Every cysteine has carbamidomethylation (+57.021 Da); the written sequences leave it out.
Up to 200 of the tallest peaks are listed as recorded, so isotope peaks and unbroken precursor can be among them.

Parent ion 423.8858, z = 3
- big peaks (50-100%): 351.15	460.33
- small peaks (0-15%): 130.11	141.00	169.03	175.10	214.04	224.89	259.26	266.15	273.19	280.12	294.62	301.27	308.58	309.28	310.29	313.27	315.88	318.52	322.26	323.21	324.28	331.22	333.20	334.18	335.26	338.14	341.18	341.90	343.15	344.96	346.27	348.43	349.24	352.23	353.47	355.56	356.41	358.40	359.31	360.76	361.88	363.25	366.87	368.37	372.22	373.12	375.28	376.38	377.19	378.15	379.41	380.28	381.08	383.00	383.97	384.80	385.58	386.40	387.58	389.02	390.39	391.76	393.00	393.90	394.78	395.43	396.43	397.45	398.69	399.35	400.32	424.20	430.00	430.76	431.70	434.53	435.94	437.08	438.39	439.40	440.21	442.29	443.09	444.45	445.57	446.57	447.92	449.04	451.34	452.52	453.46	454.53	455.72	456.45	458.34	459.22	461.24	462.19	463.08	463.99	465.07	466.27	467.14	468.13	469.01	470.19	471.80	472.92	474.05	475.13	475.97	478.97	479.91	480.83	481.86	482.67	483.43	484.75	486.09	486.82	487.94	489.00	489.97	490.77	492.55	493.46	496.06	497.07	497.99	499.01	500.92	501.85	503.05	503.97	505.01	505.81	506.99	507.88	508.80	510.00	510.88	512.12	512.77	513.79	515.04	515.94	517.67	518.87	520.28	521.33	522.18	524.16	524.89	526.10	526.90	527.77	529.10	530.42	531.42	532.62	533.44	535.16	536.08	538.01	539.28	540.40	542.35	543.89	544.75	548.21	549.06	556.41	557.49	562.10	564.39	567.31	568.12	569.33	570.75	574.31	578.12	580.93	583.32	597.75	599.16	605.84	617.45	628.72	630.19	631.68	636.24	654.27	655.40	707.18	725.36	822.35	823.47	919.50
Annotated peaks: 567.31 y(5); 654.27 y(6); 725.36 y(7); 822.35 y(8); 460.33 y(9)++; 351.15 b(3); 451.34 y(9)-H2O++; 323.21 a(3); 568.12 y(5) isotope; 655.40 y(6) isotope; 823.47 y(8) isotope
Candidate: RGHPPASGTSFR
Assignment confidence: very strong
Mods: none
Monoisotopic mass: 1268.6374 Da
Matched intensity: 32%
Organism: Mus musculus
Order not shown by the fragments: R1-H3, G8-R12

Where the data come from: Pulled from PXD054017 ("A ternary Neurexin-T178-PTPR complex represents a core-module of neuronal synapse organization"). Species in the dataset: Mus musculus and Rattus norvegicus. Protein digestion was performed with trypsin. Dissociation method: CID. Fragment tolerance: 0.5 m/z.